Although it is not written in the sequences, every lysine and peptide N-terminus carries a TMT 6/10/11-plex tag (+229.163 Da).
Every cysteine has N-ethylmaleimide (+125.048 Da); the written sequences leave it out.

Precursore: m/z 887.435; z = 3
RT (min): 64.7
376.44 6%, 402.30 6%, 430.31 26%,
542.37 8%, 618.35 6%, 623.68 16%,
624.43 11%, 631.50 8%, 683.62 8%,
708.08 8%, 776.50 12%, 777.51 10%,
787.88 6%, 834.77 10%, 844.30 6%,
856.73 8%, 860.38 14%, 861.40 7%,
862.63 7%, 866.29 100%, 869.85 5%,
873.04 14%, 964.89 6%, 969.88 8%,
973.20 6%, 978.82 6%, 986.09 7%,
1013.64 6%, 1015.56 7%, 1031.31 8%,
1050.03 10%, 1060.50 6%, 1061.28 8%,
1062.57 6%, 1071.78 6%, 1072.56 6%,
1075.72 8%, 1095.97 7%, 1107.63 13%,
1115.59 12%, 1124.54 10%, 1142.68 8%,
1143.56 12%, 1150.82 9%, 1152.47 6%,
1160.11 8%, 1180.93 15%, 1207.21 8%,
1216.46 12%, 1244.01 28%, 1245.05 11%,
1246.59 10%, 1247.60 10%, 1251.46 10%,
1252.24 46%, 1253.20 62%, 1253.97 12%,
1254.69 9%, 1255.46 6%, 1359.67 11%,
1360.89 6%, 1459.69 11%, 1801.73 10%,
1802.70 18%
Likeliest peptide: ALQYACGNALVCDNVEDARR - almost certain
PTMs: only the fixed ones | Bonds covered: 10 of 19 | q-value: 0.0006 | Source protein: Structural maintenance of chromosomes protein 1A (Smc1a, Q9CU62) | Location: 608-627 | Order not fixed by the main ion series: L2-Q3, C6-A9, V11-D13, N14-E16, A18-R19
Fragment assignments:
402.30,y3
430.31,y7++
542.37,b3
708.08,y11++
776.50,b5
978.82,y16++
1072.56,b16++
1180.93,y19++
1244.01,b19++
1246.59,b9
1359.67,b10
1801.73,b13

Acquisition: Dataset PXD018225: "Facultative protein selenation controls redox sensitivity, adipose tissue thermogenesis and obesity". Biological source: Mus musculus. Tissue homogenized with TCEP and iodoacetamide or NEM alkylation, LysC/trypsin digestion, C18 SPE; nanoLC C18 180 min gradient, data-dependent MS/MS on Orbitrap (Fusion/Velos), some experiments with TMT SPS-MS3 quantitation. The proteins had been digested by trypsin. Precursors were fragmented using CID; instrument: LTQ Orbitrap Velos. Expect fragment mass errors of up to 0.5 m/z.